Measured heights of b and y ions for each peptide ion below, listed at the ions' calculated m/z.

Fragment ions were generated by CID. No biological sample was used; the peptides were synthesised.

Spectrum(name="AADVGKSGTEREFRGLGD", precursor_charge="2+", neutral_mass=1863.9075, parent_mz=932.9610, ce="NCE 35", mz_array=[304.15,357.18,361.17,394.20,414.20,517.27,542.29,590.29,601.29,618.80,629.33,662.32,664.34,686.35,726.37,752.88,754.88,781.39,787.39,793.38,804.41,837.93,861.92,866.44,897.44,916.44,949.48,1072.54,1078.53,1179.58,1201.58,1236.60,1323.63,1348.65,1451.72,1504.75,1508.75,1561.77,1674.86], intensity_array=[0.4,0.7,0.2,0.1,1.0,1.1,1.1,0.2,0.5,0.9,2.0,2.8,13.7,1.2,2.1,11.0,4.4,2.2,3.0,2.9,100.0,3.1,8.1,31.1,1.6,4.3,3.0,2.3,0.4,0.5,11.7,1.0,1.2,1.2,0.1,0.1,0.3,0.1,0.1], assignment=["y3","b4","y4","b9 2+","b5","y5","b6","y10 2+","b12 2+","y11 2+","b7","y12 2+","y6","b8","y13 2+","b14 2+","y14 2+","b15 2+","b9","y7","y15 2+","b16 2+","y16 2+","b17 2+","y17 2+","b10","y8","b11","y9","y10","b12","y11","y12","b13","y13","b14","y14","b15","b16"])

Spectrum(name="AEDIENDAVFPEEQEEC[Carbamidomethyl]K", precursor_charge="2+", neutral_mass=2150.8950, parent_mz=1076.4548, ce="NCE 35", mz_array=[307.14,316.11,429.20,436.19,558.24,565.23,598.25,647.78,672.28,683.30,693.29,787.31,797.84,822.33,858.35,862.36,918.90,951.37,957.42,976.41,1040.94,1048.43,1104.48,1195.49,1201.54,1294.56,1330.58,1365.60,1459.62,1480.63,1587.68,1594.67,1716.72,1723.71,1836.80,1845.77,1951.82], intensity_array=[0.1,0.3,0.7,0.5,0.9,1.1,0.2,0.1,1.0,0.1,2.0,3.3,0.3,3.7,4.9,0.6,1.2,1.4,26.6,0.6,0.3,83.9,18.7,100.0,0.6,12.5,1.6,7.3,1.6,3.5,1.4,4.9,1.3,2.6,0.1,1.5,0.1], assignment=["y2","b3","b4","y3","b5","y4","y9 2+","y10 2+","b6","y11 2+","y5","b7","y13 2+","y6","b8","y14 2+","y15 2+","y7","b9","y16 2+","y17 2+","y8","b10","y9","b11","y10","b12","y11","b13","y12","b14","y13","b15","y14","y15","b16","y16"])

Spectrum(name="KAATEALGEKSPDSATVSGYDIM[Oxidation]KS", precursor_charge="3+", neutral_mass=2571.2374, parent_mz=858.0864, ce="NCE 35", mz_array=[271.18,305.15,343.20,371.71,372.22,381.18,386.68,415.19,436.23,494.26,500.28,501.27,508.24,543.79,572.30,592.32,594.28,609.29,637.80,649.83,685.39,693.35,695.31,728.87,742.41,743.84,772.35,779.39,787.36,828.93,829.38,851.40,871.45,872.44,900.95,916.41,982.48,999.55,1000.98,1015.48,1040.00,1086.58,1096.54,1101.02,1116.52,1151.54,1170.06,1183.63,1187.06,1187.56,1222.58,1274.59,1298.66,1385.69,1389.62,1456.73,1486.67,1557.78,1573.71,1656.84], intensity_array=[1.1,0.6,1.3,1.1,1.1,6.3,1.9,0.3,2.9,10.7,2.8,4.6,8.8,4.9,10.1,2.6,1.2,12.1,2.6,31.9,22.3,21.6,5.1,8.5,12.9,19.3,14.9,26.9,36.6,100.0,100.0,2.6,20.7,12.5,11.1,64.4,16.0,23.2,18.6,30.6,46.1,8.4,24.5,5.3,15.5,7.4,19.6,8.6,8.3,23.9,34.2,15.9,5.7,7.2,1.8,3.4,9.2,0.5,2.7,0.7], assignment=["b3","y5 2+","b7 2+","b8 2+","b4","y3","y6 2+","y7 2+","b9 2+","y4","b10 2+","b5","y9 2+","b11 2+","b6","b12 2+","y11 2+","y5","y12 2+","b13 2+","b7","b14 2+","y13 2+","b15 2+","b8","y14 2+","y6","b16 2+","y15 2+","b17 2+","y7","y16 2+","b9","b18 2+","b19 2+","y8","b20 2+","b10","y19 2+","y9","b21 2+","b11","b22 2+","y21 2+","y10","y22 2+","b23 2+","b12","y23 2+","y11","y24 2+","y12","b13","b14","y13","b15","y14","b16","y15","b17"])

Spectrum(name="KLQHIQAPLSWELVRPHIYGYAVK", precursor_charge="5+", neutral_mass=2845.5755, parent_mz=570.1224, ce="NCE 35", mz_array=[159.11,169.77,207.47,240.64,242.19,246.18,250.15,254.16,269.16,273.83,306.18,310.70,317.22,317.51,343.88,350.69,370.24,372.89,374.73,401.89,407.23,410.25,434.92,458.77,472.61,477.93,480.28,507.30,515.31,515.62,524.28,537.30,548.65,577.65,600.68,602.34,606.66,620.39,633.03,644.36,651.87,700.37,700.39,708.41,716.39,716.41,743.07,748.45,770.77,772.93,789.77,813.45,819.48,822.47,844.13,865.97,867.81,900.52,900.83,906.83,909.49,916.54,949.04,950.51,966.03,1014.56,1017.57,1029.62,1047.56,1050.08,1074.12,1114.10,1116.65,1155.65,1170.65,1203.66,1302.73,1415.82,1431.77,1643.93], intensity_array=[0.1,0.7,1.4,0.4,2.8,2.1,1.1,1.3,0.1,2.0,0.1,3.7,1.5,1.5,1.1,1.5,1.4,1.0,6.3,7.3,15.5,16.8,4.0,6.2,23.0,1.6,2.7,27.5,12.2,12.2,2.9,32.3,3.0,12.1,5.6,9.6,4.6,14.7,0.8,9.6,74.1,99.2,99.2,100.0,18.4,18.4,7.5,3.4,1.8,69.4,5.6,5.1,8.8,3.6,6.7,15.5,15.9,11.9,11.9,0.3,20.3,0.1,0.9,1.1,4.0,10.0,3.3,0.7,2.6,1.5,0.3,0.2,0.7,0.1,0.4,0.1,0.1,0.1,0.1,0.1], assignment=["y3 2+","b4 3+","b5 3+","y4 2+","b2","y2","b6 3+","b4 2+","y5 2+","b7 3+","b8 3+","b5 2+","y3","y8 3+","b9 3+","y6 2+","b3","b10 3+","b6 2+","y10 3+","y7 2+","b7 2+","y11 3+","b8 2+","y12 3+","b12 3+","y4","b4","b9 2+","y13 3+","y9 2+","y5","b14 3+","y14 3+","b15 3+","y10 2+","y15 3+","b5","b16 3+","y16 3+","y11 2+","y6","y18 3+","y12 2+","b12 2+","b18 3+","y19 3+","b6","b19 3+","y13 2+","b20 3+","y7","b7","b14 2+","b21 3+","y14 2+","b22 3+","b15 2+","b23 3+","y23 3+","y15 2+","b8","b16 2+","y8","y16 2+","y17 2+","b17 2+","b9","y9","y18 2+","b18 2+","y19 2+","b10","b19 2+","y20 2+","y10","y11","y12","b12","b14"])

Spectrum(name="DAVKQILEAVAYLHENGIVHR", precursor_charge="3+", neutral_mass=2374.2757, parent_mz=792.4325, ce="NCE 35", mz_array=[286.14,291.18,312.18,328.19,348.20,411.25,414.23,449.26,481.25,484.77,524.33,534.31,537.79,542.29,569.83,581.35,619.33,651.36,654.84,655.38,695.39,704.38,739.90,768.46,776.43,804.42,824.44,840.95,860.96,897.50,897.97,917.50,926.48,961.50,968.54,983.03,1032.56,1045.58,1067.61,1074.58,1095.11,1101.09,1130.63,1138.65,1237.64,1301.71,1308.68,1407.75,1414.79,1478.79,1551.85,1607.83,1680.90,1720.91,1834.00,1965.04], intensity_array=[5.7,0.1,7.5,0.9,1.0,13.4,5.1,7.0,21.1,11.0,13.5,11.2,5.0,13.9,14.9,25.3,15.8,5.8,12.6,33.1,36.5,10.7,37.8,14.0,18.7,19.0,40.2,23.9,84.6,27.0,27.0,100.0,6.1,65.8,17.9,70.5,10.5,69.4,12.2,24.3,4.3,23.2,2.4,15.7,14.1,6.2,10.7,1.9,8.5,1.6,1.1,0.6,0.2,0.2,0.1,0.1], assignment=["b3","y5 2+","y2","b6 2+","y6 2+","y3","b4","b8 2+","y8 2+","b9 2+","y4","b10 2+","y9 2+","b5","b11 2+","y5","y10 2+","b12 2+","y11 2+","b6","y6","y12 2+","y13 2+","b7","b14 2+","y14 2+","y7","b15 2+","y15 2+","b8","b16 2+","y16 2+","b17 2+","y8","b9","b18 2+","b19 2+","y18 2+","b10","y9","y19 2+","b20 2+","y20 2+","b11","y10","b12","y11","y12","b13","y13","b14","y14","b15","y15","y16","b18"])

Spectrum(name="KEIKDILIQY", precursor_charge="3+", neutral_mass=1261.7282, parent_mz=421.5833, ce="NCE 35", mz_array=[182.08,186.12,250.17,258.14,307.68,310.14,364.22,371.23,420.76,423.22,477.31,499.32,536.31,541.33,567.82,614.35,727.43,764.42,840.52,953.60], intensity_array=[24.2,0.1,0.3,0.4,0.1,3.7,4.0,5.5,0.1,0.1,25.7,0.4,0.6,100.0,0.2,0.4,0.7,0.1,0.5,0.4], assignment=["y1","b3 2+","b4 2+","b2","b5 2+","y2","b6 2+","b3","b7 2+","y3","b8 2+","b4","y4","b9 2+","y9 2+","b5","b6","y6","b7","b8"])